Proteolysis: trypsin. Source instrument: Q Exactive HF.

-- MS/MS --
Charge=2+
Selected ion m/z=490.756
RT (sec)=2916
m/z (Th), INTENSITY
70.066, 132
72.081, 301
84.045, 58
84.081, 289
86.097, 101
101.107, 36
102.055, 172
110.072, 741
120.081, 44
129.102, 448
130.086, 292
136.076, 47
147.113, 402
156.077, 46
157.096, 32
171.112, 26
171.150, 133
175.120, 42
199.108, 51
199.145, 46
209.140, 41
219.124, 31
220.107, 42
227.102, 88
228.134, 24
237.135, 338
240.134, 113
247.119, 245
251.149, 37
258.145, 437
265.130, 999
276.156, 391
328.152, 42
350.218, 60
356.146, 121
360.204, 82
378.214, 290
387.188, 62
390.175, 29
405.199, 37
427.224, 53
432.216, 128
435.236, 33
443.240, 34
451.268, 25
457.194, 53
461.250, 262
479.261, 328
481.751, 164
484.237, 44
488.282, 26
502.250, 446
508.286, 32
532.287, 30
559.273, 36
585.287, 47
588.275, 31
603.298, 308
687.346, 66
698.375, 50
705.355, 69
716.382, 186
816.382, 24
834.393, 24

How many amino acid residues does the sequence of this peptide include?
8 residues.

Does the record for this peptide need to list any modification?
Yes (formylation on the N-terminus).

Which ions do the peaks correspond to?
[(147.113, "y1 +K"), (276.156, "y2 +E"), (405.199, "y3 +E"), (502.250, "y4 +P"), (603.298, "y5 +T"), (716.382, "y6 +L"), (427.224, "y7^2 +H"), (265.130, "b2 +[+27.9949]-VH"), (378.214, "b3 +L"), (479.261, "b4 +T"), (240.134, "b4^2"), (705.355, "b6 +PE"), (834.393, "b7 +E"), (129.102, "y1-18"), (130.086, "y1-17"), (258.145, "y2-18"), (387.188, "y3-18"), (484.237, "y4-18"), (585.287, "y5-18"), (698.375, "y6-18"), (247.119, "b2-18"), (360.204, "b3-18"), (461.250, "b4-18"), (687.346, "b6-18"), (816.382, "b7-18"), (237.135, "a2"), (350.218, "a3"), (451.268, "a4"), (481.751, "precursor-18^2"), (171.112, "int. TP-28"), (199.108, "int. TP"), (227.102, "int. PE"), (251.149, "int. HL"), (328.152, "int. TPE"), (356.146, "int. PEE"), (457.194, "int. TPEE"), (70.066, "imm P"), (72.081, "imm V"), (84.045, "imm E-18"), (84.081, "imm K-17"), (86.097, "imm L/I"), (101.107, "imm K"), (102.055, "imm E"), (110.072, "imm H")]

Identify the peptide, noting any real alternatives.
[+27.9949]-VHLTPEEK
Probability correct: 0.90
Also possible: nothing close